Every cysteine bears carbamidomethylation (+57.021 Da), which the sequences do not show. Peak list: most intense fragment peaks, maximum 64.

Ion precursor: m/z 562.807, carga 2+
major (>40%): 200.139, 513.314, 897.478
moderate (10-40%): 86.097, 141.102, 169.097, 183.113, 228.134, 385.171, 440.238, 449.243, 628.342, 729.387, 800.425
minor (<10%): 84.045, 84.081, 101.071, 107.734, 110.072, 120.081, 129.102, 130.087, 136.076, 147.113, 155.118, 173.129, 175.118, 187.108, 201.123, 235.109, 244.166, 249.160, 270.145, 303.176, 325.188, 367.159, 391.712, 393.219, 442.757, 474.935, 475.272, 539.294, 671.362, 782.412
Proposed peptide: NLPATDPLQR
How sure: almost certain, 99%
Other possibilities: none
Modified residues: none; Calculated mass: 1123.5986 Da; Explained intensity: 83%; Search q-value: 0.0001; Protein match: Extracellular matrix protein 1 (ECM1, Q16610)
Marked peaks: 175.12 y1; 303.18 y2; 513.31 y4; 628.34 y5; 729.39 y6; 800.43 y7; 897.48 y8; 449.24 y8++; 228.13 b2; 325.19 b3; 782.41 y7-H2O; 391.71 y7-H2O++; 440.24 y8-H2O++; 200.14 a2; 141.10 internal PA-CO; 169.10 internal PA; 270.15 internal PAT; 385.17 internal PATD; 84.05 imm(Q-NH3); 86.10 imm(L/I); 101.07 imm(Q)

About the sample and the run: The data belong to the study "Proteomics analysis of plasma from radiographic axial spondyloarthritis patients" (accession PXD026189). The origin of the sample is Homo sapiens. The sample: material: depleted plasma; treatment: adalimumab; clinical group: axial spondyloarthritis, non-responder. The peptides come from proteins digested with trypsin. The measurements were made on Q Exactive HF.